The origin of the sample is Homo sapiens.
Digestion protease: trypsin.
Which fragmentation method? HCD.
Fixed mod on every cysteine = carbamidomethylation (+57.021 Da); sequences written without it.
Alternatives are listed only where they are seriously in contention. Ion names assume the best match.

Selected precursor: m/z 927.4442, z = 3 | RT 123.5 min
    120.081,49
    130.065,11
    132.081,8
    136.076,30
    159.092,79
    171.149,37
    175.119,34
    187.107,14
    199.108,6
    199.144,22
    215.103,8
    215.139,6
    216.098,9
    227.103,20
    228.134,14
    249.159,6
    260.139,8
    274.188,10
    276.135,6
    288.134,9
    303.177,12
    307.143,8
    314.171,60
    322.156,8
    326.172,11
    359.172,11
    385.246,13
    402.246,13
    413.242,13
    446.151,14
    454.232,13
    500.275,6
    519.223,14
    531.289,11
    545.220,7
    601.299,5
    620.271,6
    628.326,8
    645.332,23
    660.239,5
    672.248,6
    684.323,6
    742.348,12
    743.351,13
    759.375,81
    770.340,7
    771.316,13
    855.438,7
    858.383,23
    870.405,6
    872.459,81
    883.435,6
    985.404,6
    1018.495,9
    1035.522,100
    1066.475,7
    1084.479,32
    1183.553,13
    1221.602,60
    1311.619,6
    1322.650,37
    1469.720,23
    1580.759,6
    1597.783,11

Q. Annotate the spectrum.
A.
  175.119 y1
  274.188 y2
  402.246 y3
  531.289 y4
  645.332 y5
  759.375 y6
  872.459 y7
  1035.522 y8
  1221.602 y9
  1322.650 y10
  1469.720 y11
  1597.783 y12
  199.144 b2
  314.171 b3
  413.242 b4
  500.275 b5
  628.326 b6
  743.351 b7
  858.383 b8
  1084.479 b10
  1183.553 b11
  1311.619 b12
  742.348 y6-NH3
  855.438 y7-NH3
  1018.495 y8-NH3
  1580.759 y12-NH3
  1066.475 b10-H2O
  171.149 a2
  385.246 a4
  187.107 VS internal
  199.108 PE-CO internal
  215.103 VD internal
  216.098 SQ internal
  227.103 PE internal
  228.134 VQ internal
  260.139 TW-CO internal
  276.135 QF internal
  288.134 TW internal
  326.172 PEV internal
  446.151 SQDD internal
  454.232 PEVQ internal
  601.299 PEVQF internal
  120.081 immonium F
  136.076 immonium Y
  159.092 immonium W

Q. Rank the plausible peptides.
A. VVDVSQDDPEVQFTWYINNEQVR
Probability: 0.99

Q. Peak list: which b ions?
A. b2, b3, b4, b5, b6, b7, b8, b10, b11 and b12.

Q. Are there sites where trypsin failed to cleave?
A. None.

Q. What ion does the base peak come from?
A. m/z 1035.522 is due to y8, that is, the last 8 residues (YINNEQVR), charge 1+.

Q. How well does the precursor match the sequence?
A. The calculated m/z is 927.4436, so the error is +0.7 ppm.